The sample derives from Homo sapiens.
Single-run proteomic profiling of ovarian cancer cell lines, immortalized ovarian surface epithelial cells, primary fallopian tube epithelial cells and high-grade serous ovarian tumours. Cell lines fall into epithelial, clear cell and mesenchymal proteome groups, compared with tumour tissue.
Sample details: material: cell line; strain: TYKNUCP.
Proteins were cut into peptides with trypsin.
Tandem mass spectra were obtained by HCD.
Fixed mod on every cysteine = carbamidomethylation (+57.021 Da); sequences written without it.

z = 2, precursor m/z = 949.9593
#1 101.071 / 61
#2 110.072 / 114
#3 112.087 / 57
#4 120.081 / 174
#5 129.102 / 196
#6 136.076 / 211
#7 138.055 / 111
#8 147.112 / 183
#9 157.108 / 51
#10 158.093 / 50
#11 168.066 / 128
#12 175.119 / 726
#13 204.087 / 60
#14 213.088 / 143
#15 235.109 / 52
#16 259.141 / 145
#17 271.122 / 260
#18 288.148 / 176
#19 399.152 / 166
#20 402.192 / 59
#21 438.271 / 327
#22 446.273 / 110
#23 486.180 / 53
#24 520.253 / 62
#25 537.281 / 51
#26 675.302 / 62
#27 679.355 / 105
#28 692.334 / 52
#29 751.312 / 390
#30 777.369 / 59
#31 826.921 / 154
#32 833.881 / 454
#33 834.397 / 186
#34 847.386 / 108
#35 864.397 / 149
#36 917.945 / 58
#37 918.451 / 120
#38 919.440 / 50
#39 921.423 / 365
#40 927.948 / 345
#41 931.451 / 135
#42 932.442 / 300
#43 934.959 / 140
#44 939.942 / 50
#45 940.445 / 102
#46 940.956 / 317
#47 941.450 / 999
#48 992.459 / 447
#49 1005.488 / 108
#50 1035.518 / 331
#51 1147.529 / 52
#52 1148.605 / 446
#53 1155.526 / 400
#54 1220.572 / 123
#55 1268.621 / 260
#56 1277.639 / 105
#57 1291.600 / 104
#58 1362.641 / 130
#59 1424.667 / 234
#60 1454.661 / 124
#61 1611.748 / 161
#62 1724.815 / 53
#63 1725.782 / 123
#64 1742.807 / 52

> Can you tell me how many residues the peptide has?
Number of residues: 17.

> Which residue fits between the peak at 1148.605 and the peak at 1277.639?
The difference is 129.034, which corresponds to glutamate (E), residue mass 129.043.

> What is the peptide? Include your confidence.
  MRNGYELSPTAAANFTR (prob. 0.99)

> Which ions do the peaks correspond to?
112.09 imm(R-17)
120.08 imm(F)
136.08 imm(Y)
157.11 y1-18
158.09 y1-17
175.12 y1
259.14 y2-17
271.12 b2-17
288.15 b2
402.19 b3
520.25 y4-17
537.28 y4
679.36 y6
751.31 b6
834.40 y8-17
847.39 b7-17
864.40 b7
931.45 y9-17
940.96 precursor-18^2
941.45 precursor-17^2
1035.52 y10
1148.61 y11
1220.57 b11
1277.64 y12
1291.60 b12
1362.64 b13
1611.75 y15
1724.82 b16